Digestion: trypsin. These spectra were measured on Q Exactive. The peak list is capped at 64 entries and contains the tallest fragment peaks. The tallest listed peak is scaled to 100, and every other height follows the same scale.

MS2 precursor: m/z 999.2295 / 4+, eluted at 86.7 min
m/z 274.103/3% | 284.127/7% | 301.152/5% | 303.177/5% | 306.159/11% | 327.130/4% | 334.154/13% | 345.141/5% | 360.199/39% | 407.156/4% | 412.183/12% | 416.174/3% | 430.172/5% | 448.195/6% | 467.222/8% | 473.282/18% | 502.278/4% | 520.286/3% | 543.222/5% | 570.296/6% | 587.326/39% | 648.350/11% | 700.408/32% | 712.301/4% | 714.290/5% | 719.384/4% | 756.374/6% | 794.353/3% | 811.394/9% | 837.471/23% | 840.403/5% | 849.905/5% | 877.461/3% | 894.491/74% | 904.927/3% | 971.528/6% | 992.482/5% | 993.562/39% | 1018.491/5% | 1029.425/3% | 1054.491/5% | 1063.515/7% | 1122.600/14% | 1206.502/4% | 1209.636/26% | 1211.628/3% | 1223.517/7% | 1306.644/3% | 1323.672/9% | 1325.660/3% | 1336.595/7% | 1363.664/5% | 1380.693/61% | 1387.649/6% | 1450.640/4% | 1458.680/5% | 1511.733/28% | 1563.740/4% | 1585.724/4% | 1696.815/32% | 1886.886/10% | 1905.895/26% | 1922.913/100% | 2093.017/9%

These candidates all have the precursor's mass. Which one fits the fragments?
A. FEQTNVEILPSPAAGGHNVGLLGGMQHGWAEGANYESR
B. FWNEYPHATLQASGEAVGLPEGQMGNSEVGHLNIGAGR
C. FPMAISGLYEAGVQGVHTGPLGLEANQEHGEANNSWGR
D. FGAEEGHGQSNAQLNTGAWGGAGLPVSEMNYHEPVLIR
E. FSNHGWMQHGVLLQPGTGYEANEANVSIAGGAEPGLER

It's B: FWNEYPHATLQASGEAVGLPEGQMGNSEVGHLNIGAGR. The counts of b and y ions that match are 0 for A, 22 for B, 1 for C, 0 for D and 1 for E.

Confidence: confident
Ions assigned:
  303.177 y3+
  360.199 y4+
  473.282 y5+
  587.326 y6+
  700.408 y7+
  837.471 y8+
  894.491 y9+
  993.562 y10+
  1122.600 y11+
  1209.636 y12+
  1323.672 y13+
  1380.693 y14+
  1511.733 y15+
  756.374 y15++
  1696.815 y17+
  1922.913 y19+
  1018.491 y20++
  2093.017 y21+
  334.154 b2+
  448.195 b3+
  1387.649 b11+
  1458.680 b12+
  570.296 y6-NH3+
  877.461 y9-NH3+
  1306.644 y13-NH3+
  1363.664 y14-NH3+
  811.394 y16-H2O++
  840.403 y17-NH3++
  904.927 y18-NH3++
  1905.895 y19-NH3+
  306.159 a2+
  274.103 internal SGE
  345.141 internal ASGE
  407.156 internal NEY
  412.183 internal PEGQ
  430.172 internal WNE
  520.286 internal PHATL
  543.222 internal PEGQM
  648.350 internal PHATLQ